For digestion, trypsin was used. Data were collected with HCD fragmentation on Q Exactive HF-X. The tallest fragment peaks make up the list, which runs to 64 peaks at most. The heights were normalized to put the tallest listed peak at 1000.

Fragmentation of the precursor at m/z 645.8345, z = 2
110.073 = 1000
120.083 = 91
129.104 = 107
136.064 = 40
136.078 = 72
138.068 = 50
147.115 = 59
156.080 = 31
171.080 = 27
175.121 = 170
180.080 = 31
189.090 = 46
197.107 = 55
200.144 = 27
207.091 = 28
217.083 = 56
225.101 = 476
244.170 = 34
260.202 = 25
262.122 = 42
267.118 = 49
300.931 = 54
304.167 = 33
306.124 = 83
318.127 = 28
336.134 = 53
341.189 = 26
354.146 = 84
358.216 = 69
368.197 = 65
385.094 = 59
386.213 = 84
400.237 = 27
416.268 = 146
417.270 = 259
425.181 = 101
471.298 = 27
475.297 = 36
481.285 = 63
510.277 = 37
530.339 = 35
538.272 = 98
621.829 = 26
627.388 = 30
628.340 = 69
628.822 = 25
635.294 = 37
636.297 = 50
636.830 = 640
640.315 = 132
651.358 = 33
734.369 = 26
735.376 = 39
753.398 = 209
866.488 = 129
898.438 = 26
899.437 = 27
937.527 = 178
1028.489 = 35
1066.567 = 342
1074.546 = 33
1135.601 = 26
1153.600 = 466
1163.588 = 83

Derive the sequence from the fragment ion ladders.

A neutral mass of 1289.654 Da follows from the precursor at m/z 645.8345 with charge 2+.

y ladder (C-terminus first), start = water + proton (19.018):
y1 175.121: +156.103 = R
y(n) 640.315: +465.194 = an open gap
y(n) 753.398: +113.083 = L/I
y(n) 866.488: +113.090 = L/I
y(n) 937.527: +71.039 = A
y(n) 1066.567: +129.040 = E
y(n) 1153.600: +87.033 = S
Going from the last y ion to the whole peptide (MH+): 137.06 = H

b series from the N-terminal end, starting value H+ (1.007):
b2 225.101: +224.094 = a mass that would fit H + S
b3 354.146: +129.045 = E
b4 425.181: +71.035 = A
b5 538.272: +113.091 = L/I
b6 651.358: +113.086 = L/I

Putting the steps together: HSEALL<gap 465.194>R. This is not a full sequence. Any L could be I.

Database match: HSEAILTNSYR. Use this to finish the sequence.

- TNSY: calculated 465.186, observed 465.194
The whole peptide comes to 1289.636 Da, against 1289.654 measured.

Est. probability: 99%
Annotation: y(1) (175.121), y(5) (640.315), y(6) (753.398), y(7) (866.488), y(8) (937.527), y(9) (1066.567), y(10) (1153.600), b(2) (225.101), b(3) (354.146), b(4) (425.181), b(5) (538.272), b(6) (651.358), y(6)-18^2 (368.197), y(10)-18 (1135.601), b(2)-18 (207.091), b(3)-18 (336.134), a(2) (197.107), a(5) (510.277), parent-18^2 (636.830), internal-SE-28 (189.090), internal-SE (217.083), imm H (110.073), imm Y (136.078)